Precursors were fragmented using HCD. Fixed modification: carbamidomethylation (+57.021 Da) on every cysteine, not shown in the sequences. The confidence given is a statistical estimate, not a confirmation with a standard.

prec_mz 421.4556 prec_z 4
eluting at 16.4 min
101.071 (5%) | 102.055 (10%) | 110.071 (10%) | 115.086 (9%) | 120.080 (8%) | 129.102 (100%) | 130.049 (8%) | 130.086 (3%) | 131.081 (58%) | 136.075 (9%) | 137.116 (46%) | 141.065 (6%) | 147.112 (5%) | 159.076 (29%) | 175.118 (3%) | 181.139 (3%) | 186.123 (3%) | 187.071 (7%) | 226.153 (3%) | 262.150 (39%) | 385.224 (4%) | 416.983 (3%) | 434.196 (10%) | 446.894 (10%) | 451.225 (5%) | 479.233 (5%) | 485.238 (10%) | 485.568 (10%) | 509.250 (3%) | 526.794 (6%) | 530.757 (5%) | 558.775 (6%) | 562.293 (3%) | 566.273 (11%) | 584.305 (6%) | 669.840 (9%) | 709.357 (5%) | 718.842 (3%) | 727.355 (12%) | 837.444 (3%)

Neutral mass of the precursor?
1681.793 Da, from (m/z − 1.00728) × 4.

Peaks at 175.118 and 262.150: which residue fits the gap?
Here the gap is 87.032, a match for serine (S) with its residue mass of 87.032.

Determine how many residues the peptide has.
It contains 16 residues.

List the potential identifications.
SAAN(+0.98)GNDSKKFKGDSR - 98%

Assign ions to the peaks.
175.118: y1 | 262.150: y2 | 434.196: y4 | 562.293: y5 | 709.357: y6 | 837.444: y7 | 526.794: y9^2 | 584.305: y10^2 | 669.840: y12^2 | 446.894: y12^3 | 727.355: y13^2 | 485.238: y13^3 | 159.076: b2 | 718.842: y13-NH3^2 | 141.065: b2-H2O | 131.081: a2 | 186.123: int(KG) | 187.071: int(AN(+0.98)) | 120.080: F immonium | 485.568: y13^3+i